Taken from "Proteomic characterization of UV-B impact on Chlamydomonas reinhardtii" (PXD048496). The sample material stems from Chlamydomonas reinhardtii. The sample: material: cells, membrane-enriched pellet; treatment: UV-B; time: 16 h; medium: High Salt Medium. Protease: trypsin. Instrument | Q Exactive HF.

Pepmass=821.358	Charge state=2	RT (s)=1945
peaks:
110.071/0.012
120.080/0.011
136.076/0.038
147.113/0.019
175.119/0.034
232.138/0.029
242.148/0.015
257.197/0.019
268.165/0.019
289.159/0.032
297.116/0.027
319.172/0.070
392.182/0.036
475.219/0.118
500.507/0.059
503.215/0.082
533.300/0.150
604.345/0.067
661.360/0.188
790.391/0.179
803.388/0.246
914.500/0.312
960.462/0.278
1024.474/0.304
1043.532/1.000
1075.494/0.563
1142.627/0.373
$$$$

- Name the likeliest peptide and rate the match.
  (-17.03)-QDYIDSM(+15.99)EGATLSGR
Estimated probability: 99%

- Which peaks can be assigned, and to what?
  136.076 = imm Y; 175.119 = y1+; 232.138 = y2+; 319.172 = y3+; 392.182 = internal DYI; 475.219 = a4+; 503.215 = b4+; 533.300 = y5+; 604.345 = y6+; 661.360 = y7+; 790.391 = y8+; 1024.474 = y10+; 1075.494 = y11-CH4SO+

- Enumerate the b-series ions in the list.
  b4.

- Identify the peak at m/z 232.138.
  At m/z 232.138 the ion is y2+, which denotes the last 2 residues (GR), charge 1+.

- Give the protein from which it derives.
  Zeta-carotene desaturase (CHLRE_07g314150v5, A8I647), residues 539 to 553.